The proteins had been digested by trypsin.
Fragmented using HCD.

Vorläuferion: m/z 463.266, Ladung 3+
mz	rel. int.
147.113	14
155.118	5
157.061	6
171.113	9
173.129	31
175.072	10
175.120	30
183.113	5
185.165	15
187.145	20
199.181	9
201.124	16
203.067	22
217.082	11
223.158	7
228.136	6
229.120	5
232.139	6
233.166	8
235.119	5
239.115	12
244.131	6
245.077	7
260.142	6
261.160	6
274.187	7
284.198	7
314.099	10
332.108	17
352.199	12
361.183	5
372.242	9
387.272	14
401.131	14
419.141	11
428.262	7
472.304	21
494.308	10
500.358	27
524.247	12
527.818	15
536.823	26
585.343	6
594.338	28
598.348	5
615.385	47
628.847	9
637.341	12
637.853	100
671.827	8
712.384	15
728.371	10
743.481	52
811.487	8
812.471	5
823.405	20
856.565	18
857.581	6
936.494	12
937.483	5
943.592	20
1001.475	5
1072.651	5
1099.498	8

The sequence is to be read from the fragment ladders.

The precursor, m/z 463.266 with charge state 3+, has neutral mass 1386.776 Da.

y series from the C-terminal end, starting value H2O + H+ (19.018):
y1 175.120: +156.102 = R
y2 274.187: +99.067 = V
y3 387.272: +113.085 = L/I
y4 500.358: +113.086 = L/I
y5 615.385: +115.027 = D
y6 743.481: +128.096 = K
y7 856.565: +113.084 = L/I
y8 943.592: +87.027 = S
Last y ion to MH+: 444.19 = an unread stretch

Partial sequence: [gap 444.19]SLKDLLVR. L = Leu or Ile.

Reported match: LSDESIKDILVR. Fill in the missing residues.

LSDE accounts for the 444.19 gap (calc. 444.186).
Calculated mass 1386.772 Da; observed 1386.776 Da.

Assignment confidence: 99%
Assigned peaks: 637.853 [y11++] | 743.481 [y6] | 615.385 [y5] | 173.129 [a2] | 175.120 [y1] | 594.338 [y10++] | 500.358 [y4] | 536.823 [y9++] | 203.067 [int SD] | 472.304 [y8++] | 943.592 [y8] | 856.565 [y7] | 332.108 [int SDE] | 201.124 [b2] | 527.818 [y9-H2O++] | 387.272 [y3] | 419.141 [int SDES] | 217.082 [int ES] | 314.099 [int SDE-H2O] | 175.072 [int SD-CO] | 628.847 [y11-H2O++] | 372.242 [y6++] | 245.077 [int DE] | 274.187 [y2] | 244.131 [int KD] | 183.113 [b2-H2O] | 229.120 [int DI]